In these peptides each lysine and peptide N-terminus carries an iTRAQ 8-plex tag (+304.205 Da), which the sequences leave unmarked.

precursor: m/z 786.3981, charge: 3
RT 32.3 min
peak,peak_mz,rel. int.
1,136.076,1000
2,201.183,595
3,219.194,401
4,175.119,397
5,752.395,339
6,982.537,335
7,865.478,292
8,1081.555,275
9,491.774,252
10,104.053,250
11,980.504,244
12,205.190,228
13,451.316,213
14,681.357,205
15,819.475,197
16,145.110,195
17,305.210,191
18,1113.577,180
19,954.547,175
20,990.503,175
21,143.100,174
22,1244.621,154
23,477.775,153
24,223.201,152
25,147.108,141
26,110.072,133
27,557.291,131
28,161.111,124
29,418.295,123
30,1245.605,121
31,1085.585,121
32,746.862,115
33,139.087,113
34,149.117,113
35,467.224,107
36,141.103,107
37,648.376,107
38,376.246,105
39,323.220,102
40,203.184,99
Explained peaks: 175.119 y1 +R | 467.224 y3 +YE | 681.357 y5 +TI | 752.395 y6 +A | 865.478 y7 +L | 980.504 y8 +D | 1081.555 y9 +T | 1244.621 y10 +Y | 819.475 b5 | 982.537 b6 +Y | 491.774 b6²⁺ | 1113.577 b7 +M | 557.291 b7²⁺ | 746.862 b10²⁺ +YTD | 648.376 b3-NH3 | 954.547 a6 | 1085.585 a7 | 104.053 M immonium | 136.076 Y immonium | 305.210 whole tag
Top candidate: RGFPGYMYTDLATIYER
Chance of being right: 99%
Precursor error: -4.4 ppm; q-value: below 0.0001; Neutral mass: 2356.172 Da; Residues whose order the peaks leave open: R1-G5, T13-I14, Y15-E16

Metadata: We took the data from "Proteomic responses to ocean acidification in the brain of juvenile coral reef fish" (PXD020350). Species of origin: Acanthochromis polyacanthus. Recorded for this sample: material: whole brain; time: juvenile, 5 weeks old; extract: protein, tryptic peptides, SCX fractionated; mixed channels: control and elevated CO2 (short-term, long-term, inter-generational) for sensitive and tolerant parental phenotypes. Digestion protease: trypsin. Instrument: Q Exactive HF.